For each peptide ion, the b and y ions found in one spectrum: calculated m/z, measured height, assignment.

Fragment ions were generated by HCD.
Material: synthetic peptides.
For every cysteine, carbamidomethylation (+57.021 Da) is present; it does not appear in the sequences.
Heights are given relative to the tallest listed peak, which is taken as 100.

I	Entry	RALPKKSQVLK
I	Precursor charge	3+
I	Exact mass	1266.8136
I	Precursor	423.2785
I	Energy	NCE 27
Product m/z	INTENSITY %	Ion
147.11	67.7	y1
260.20	16.5	y2
283.69	14.4	b5(2+)
341.23	97.5	b3
347.74	31.3	b6(2+)
351.73	31.5	y6(2+)
504.82	68.5	b9(2+)
556.36	18.0	y10(2+)
561.36	100.0	b10(2+)
566.38	85.3	b5
574.36	77.9	y5
702.45	45.4	y6
781.50	16.0	b7

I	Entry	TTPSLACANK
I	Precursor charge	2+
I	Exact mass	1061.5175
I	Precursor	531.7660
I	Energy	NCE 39
Product m/z	INTENSITY %	Ion
147.11	28.1	y1
203.10	39.2	b2
261.16	28.8	y2
332.19	21.2	y3
430.72	56.8	y8(2+)
492.22	43.3	y4
563.26	56.6	y5
676.34	46.4	y6
763.38	100.0	y7
860.43	56.2	y8

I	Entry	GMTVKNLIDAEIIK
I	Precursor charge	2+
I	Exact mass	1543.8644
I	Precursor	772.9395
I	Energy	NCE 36
Product m/z	INTENSITY %	Ion
147.11	71.1	y1
189.07	44.6	b2
260.20	68.1	y2
290.12	100.0	b3
373.28	25.7	y3
389.19	5.2	b4
486.76	2.5	b9(2+)
502.32	11.1	y4
522.28	3.8	b10(2+)
573.36	35.5	y5
578.85	14.9	y10(2+)
631.32	21.8	b6
688.39	28.5	y6
744.41	20.9	b7
801.47	31.9	y7
857.49	13.2	b8
914.56	20.4	y8
972.52	16.1	b9
1028.60	53.1	y9
1043.56	12.0	b10
1156.69	29.1	y10
1172.60	24.0	b11
1285.68	3.6	b12

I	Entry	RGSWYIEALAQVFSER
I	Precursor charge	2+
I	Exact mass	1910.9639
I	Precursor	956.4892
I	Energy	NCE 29
Product m/z	INTENSITY %	Ion
175.12	100.0	y1
482.24	7.4	b8(2+)
538.26	9.5	y4
538.78	28.2	b9(2+)
574.30	23.1	b10(2+)
637.33	12.4	y5
638.33	7.8	b11(2+)
687.86	6.5	b12(2+)
763.39	6.8	b6
836.43	7.6	y7
892.43	63.5	b7
949.51	6.2	y8
963.47	10.2	b8
1020.55	58.4	y9
1076.55	30.2	b9
1147.59	27.3	b10
1149.59	12.2	y10
1262.67	9.3	y11
1275.65	13.0	b11
1374.72	28.6	b12
1737.86	20.1	b15
1755.87	9.2	y15

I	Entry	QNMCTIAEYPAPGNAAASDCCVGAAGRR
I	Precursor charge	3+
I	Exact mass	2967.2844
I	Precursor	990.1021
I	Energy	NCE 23
Product m/z	INTENSITY %	Ion
243.11	1.9	b2
294.17	2.2	y6(2+)
503.74	5.8	y9(2+)
604.77	4.0	y11(2+)
640.29	4.0	y12(2+)
675.80	4.0	y13(2+)
748.31	4.6	b6
819.35	4.1	b7
845.38	23.0	y17(2+)
880.90	5.7	y18(2+)
929.43	100.0	y19(2+)
948.39	10.1	b8
1006.47	3.5	y9
1010.96	35.9	y20(2+)
1075.48	26.5	y21(2+)
1111.00	22.3	y22(2+)

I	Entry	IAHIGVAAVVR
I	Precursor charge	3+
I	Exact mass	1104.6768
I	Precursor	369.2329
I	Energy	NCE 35
Product m/z	INTENSITY %	Ion
175.12	80.2	y1
185.13	7.5	b2
187.13	3.6	y3(2+)
222.65	3.4	y4(2+)
246.65	2.3	b5(2+)
274.19	70.1	y2
322.19	73.2	b3
373.26	86.1	y3
435.27	10.8	b4
444.29	100.0	y4
492.29	43.1	b5
515.33	53.0	y5
591.36	25.7	b6
614.40	3.7	y6
662.40	12.5	b7
671.42	15.5	y7
733.44	2.8	b8
784.50	12.3	y8

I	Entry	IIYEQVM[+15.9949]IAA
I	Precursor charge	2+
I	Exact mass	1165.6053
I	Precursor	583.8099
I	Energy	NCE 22
Product m/z	INTENSITY %	Ion
161.09	55.7	y2
227.18	35.2	b2
274.18	10.9	y3
421.21	11.6	y4
746.41	20.5	b6
893.44	100.0	b7
940.44	10.1	y8
1006.53	75.1	b8

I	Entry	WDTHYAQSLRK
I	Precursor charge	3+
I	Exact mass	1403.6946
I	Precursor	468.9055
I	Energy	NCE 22
Product m/z	INTENSITY %	Ion
147.11	1.1	y1
252.17	1.7	y4(2+)
302.11	14.2	b2
303.21	1.4	y2
316.20	4.3	y5(2+)
351.72	1.7	y6(2+)
352.15	1.4	b5(2+)
387.66	3.8	b6(2+)
403.16	1.2	b3
416.30	5.2	y3
433.25	9.7	y7(2+)
501.78	12.1	y8(2+)
503.33	27.2	y4
540.22	2.1	b4
552.30	67.1	y9(2+)
609.81	100.0	y10(2+)
629.80	7.1	b10(2+)
631.39	7.8	y5
702.43	5.2	y6
774.32	5.2	b6
865.49	2.0	y7

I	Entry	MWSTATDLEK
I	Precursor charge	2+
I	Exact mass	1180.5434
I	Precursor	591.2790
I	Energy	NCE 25
Product m/z	INTENSITY %	Ion
147.11	5.2	y1
276.16	1.1	y2
318.13	40.6	b2
405.16	5.2	b3
504.27	2.3	y4
525.76	7.3	y9(2+)
605.31	6.8	y5
676.35	9.4	y6
777.40	18.2	y7
864.43	100.0	y8
1050.51	18.0	y9

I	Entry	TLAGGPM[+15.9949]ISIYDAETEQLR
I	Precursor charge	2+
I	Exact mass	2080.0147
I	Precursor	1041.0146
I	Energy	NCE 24
Product m/z	INTENSITY %	Ion
175.12	12.5	y1
215.14	11.9	b2
286.18	4.9	b3
288.20	8.3	y2
343.20	3.0	b4
400.22	4.9	b5
416.26	14.1	y3
497.27	1.2	b6
545.30	9.3	y4
644.31	9.5	b7
646.35	20.8	y5
757.39	35.6	b8
775.39	13.1	y6
841.41	68.1	y14(2+)
844.42	6.6	b9
846.43	23.9	y7
869.92	24.8	y15(2+)
898.43	43.6	y16(2+)
933.95	70.0	y17(2+)
957.51	9.8	b10
961.46	32.0	y8
990.49	3.1	y18(2+)
1120.57	4.7	b11
1124.52	74.3	y9
1235.60	4.4	b12
1237.61	29.5	y10
1306.63	4.9	b13
1324.64	100.0	y11
1435.68	2.8	b14
1437.72	16.0	y12
1536.73	0.9	b15
1584.76	2.8	y13
1665.77	0.8	b16
1681.81	8.2	y14
1738.83	3.4	y15
1793.83	1.5	b17
1795.85	5.0	y16
1866.89	2.8	y17
1906.91	0.9	b18

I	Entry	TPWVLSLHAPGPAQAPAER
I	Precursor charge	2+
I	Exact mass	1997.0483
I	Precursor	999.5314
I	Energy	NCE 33
Product m/z	INTENSITY %	Ion
175.12	7.1	y1
199.11	2.9	b2
385.19	13.6	b3
472.25	9.3	y4
484.26	17.6	b4
497.26	0.8	y10(2+)
543.29	4.7	y5
597.34	6.1	b5
601.31	2.8	y12(2+)
671.35	2.6	y6
684.37	6.7	b6
701.37	1.1	y14(2+)
757.91	4.2	y15(2+)
797.46	2.5	b7
807.44	4.6	y16(2+)
839.44	3.8	y8
896.46	4.8	y9
900.48	5.1	y17(2+)
934.51	11.8	b8
949.01	4.0	y18(2+)
993.51	100.0	y10
1005.55	19.5	b9
1064.55	41.9	y11
1201.61	35.0	y12
1314.69	8.3	y13
1401.72	14.4	y14
1514.81	9.3	y15
1613.88	1.0	y16

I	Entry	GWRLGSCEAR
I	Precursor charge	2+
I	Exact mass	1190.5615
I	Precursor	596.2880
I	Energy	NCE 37
Product m/z	INTENSITY %	Ion
175.12	75.3	y1
244.11	57.0	b2
246.16	100.0	y2
400.21	24.6	b3
513.29	5.4	b4
535.23	7.9	y4
567.78	6.0	y9(2+)
570.31	8.2	b5
622.26	15.7	y5
657.35	8.2	b6
679.28	75.1	y6
792.37	85.4	y7
817.38	13.2	b7
946.42	56.2	b8
1017.46	11.7	b9

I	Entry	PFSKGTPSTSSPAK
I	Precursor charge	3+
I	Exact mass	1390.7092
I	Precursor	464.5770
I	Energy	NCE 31
Product m/z	INTENSITY %	Ion
147.11	43.7	y1
218.15	6.8	y2
230.63	1.9	b4(2+)
245.13	23.3	b2
309.67	15.0	b6(2+)
315.20	53.7	y3
332.16	8.7	b3
358.19	9.3	b7(2+)
387.70	100.0	y8(2+)
401.71	7.3	b8(2+)
402.23	23.0	y4
438.23	7.4	y9(2+)
452.23	4.8	b9(2+)
460.26	9.7	b4
489.27	38.8	y5
495.75	5.8	b10(2+)
517.28	8.3	b5
530.79	24.1	y11(2+)
539.26	9.6	b11(2+)
574.30	38.5	y12(2+)
590.31	63.2	y6
618.32	23.3	b6
623.31	6.2	b13(2+)
647.84	68.2	y13(2+)
677.35	69.2	y7
774.40	66.7	y8
802.41	3.9	b8
875.45	4.9	y9
903.46	2.3	b9
932.47	25.7	y10
1077.52	5.5	b11

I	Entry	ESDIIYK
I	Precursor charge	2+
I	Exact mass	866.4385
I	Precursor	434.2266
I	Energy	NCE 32
Product m/z	INTENSITY %	Ion
147.11	61.6	y1
310.18	100.0	y2
332.11	2.6	b3
423.26	52.9	y3
536.34	14.6	y4
651.37	17.0	y5
738.40	8.3	y6